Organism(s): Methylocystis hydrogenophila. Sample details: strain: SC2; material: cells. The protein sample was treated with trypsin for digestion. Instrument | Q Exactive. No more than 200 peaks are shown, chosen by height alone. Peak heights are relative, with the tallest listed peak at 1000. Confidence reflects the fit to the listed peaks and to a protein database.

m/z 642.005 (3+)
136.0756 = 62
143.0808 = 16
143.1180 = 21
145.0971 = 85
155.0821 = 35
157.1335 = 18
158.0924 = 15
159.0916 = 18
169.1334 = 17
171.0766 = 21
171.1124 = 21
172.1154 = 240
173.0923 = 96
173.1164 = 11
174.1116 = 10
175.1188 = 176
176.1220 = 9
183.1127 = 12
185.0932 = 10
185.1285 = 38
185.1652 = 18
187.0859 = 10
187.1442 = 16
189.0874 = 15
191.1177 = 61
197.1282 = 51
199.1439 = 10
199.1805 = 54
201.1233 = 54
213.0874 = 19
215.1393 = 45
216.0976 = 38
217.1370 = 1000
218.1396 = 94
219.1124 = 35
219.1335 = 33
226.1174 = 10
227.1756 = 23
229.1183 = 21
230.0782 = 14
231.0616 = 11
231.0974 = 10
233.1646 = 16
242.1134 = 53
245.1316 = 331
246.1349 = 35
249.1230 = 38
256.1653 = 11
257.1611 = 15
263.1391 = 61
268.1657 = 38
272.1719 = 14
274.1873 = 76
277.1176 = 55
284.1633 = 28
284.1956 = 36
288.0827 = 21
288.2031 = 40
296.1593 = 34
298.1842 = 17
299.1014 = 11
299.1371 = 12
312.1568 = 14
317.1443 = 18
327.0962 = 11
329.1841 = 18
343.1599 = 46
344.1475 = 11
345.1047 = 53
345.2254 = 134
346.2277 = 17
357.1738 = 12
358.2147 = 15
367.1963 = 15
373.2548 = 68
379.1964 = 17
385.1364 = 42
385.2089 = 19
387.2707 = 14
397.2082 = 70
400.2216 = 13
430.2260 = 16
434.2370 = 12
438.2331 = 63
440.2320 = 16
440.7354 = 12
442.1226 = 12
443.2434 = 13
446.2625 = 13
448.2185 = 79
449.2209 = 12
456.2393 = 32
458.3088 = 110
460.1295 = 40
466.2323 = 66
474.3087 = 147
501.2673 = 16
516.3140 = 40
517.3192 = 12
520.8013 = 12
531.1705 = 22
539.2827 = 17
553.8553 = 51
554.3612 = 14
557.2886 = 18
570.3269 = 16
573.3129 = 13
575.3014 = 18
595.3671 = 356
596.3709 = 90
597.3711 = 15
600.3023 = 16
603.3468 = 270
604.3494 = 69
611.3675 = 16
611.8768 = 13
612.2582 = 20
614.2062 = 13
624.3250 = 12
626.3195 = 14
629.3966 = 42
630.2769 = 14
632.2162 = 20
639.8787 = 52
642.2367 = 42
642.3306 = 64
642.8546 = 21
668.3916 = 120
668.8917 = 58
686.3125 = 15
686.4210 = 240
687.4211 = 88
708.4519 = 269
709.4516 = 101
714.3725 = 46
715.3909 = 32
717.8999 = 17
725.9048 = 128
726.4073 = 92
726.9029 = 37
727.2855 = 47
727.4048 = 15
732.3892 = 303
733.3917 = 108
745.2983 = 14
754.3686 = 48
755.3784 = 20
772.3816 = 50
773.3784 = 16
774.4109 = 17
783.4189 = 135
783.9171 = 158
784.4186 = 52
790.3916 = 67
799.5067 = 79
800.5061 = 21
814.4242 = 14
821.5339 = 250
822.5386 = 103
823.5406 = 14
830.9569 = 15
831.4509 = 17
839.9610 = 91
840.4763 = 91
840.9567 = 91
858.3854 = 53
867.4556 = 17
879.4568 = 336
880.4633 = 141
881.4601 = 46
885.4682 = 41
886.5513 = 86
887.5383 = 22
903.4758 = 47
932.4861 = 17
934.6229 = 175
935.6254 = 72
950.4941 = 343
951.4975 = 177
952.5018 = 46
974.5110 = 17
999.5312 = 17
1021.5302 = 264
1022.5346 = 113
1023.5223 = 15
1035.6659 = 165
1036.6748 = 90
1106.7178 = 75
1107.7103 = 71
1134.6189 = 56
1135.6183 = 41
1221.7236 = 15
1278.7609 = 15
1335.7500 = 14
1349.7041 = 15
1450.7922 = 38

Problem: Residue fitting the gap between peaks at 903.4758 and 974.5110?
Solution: Delta = 71.0352; match: alanine (A) (residue mass 71.0371).

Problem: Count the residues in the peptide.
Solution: Residues: 18.

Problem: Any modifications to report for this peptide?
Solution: No reportable modification.

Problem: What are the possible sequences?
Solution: ATSTLTSQLAAFEETVVR
Assignment confidence: confident, 99%

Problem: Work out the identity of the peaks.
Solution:
145.0971: a2
155.0821: b2-H2O
158.0924: y1-NH3
173.0923: b2
175.1188: y1
176.1220: y1 13C
242.1134: b3-H2O
256.1653: int(LAA)
257.1611: y2-NH3
274.1873: y2
299.1371: int(TSQ-H2O)
317.1443: int(TSQ)
329.1841: int(SQL)
343.1599: b4-H2O
373.2548: y3
400.2216: int(SQLA)
440.2320: y7 2+
440.7354: y7 2+ 13C
474.3087: y4
557.2886: b6-H2O
575.3014: b6
603.3468: y5
604.3494: y5 13C
714.3725: y6-H2O
732.3892: y6
733.3917: y6 13C
772.3816: b8-H2O
773.3784: b8-H2O 13C
790.3916: b8
867.4556: y16-H2O 2+
879.4568: y7
880.4633: y7 13C
881.4601: y7 13C2
885.4682: b9-H2O
903.4758: b9
932.4861: y8-H2O
950.4941: y8
951.4975: y8 13C
952.5018: y8 13C2
974.5110: b10
1021.5302: y9
1022.5346: y9 13C
1134.6189: y10
1135.6183: y10 13C
1349.7041: y12

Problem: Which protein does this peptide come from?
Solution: Apolipoprotein acyltransferase (F7D13_14795, A0ABX6EM46, Methylocystis rosea), residues 762 to 779.

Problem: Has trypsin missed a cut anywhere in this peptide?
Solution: It has none.